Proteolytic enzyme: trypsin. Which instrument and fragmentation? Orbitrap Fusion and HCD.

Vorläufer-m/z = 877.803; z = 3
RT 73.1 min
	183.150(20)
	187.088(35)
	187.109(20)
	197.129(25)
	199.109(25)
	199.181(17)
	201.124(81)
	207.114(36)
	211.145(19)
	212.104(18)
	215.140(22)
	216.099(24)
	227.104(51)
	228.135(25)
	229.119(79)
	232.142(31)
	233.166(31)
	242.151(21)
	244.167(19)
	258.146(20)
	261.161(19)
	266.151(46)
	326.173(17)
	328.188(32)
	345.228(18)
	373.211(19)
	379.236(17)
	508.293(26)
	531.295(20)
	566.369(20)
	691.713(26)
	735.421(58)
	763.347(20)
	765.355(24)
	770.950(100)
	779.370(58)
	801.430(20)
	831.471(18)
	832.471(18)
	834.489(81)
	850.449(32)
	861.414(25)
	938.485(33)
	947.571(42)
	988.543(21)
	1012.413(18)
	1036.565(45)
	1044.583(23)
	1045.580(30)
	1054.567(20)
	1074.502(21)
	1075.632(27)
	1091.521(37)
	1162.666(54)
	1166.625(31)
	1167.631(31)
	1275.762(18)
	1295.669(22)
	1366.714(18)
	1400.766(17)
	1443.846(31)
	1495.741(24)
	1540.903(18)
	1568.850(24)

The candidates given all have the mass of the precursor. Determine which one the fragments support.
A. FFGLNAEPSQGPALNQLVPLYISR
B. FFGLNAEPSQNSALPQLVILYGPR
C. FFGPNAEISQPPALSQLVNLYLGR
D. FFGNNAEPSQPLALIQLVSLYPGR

C fits best. Looking at matched b and y ions, we get 4 for A, 4 for B, 14 for C and 2 for D.

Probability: 99%
Peak labels: 232.142: y2; 266.151: internal PPA; 345.228: y3; 379.236: internal PPAL; 508.293: y4; 735.421: y6; 763.347: b7; 770.950: y14++; 834.489: y7; 947.571: y8; 1074.502: b10-NH3; 1075.632: y9; 1091.521: b10; 1162.666: y10; 1275.762: y11; 1443.846: y13; 1540.903: y14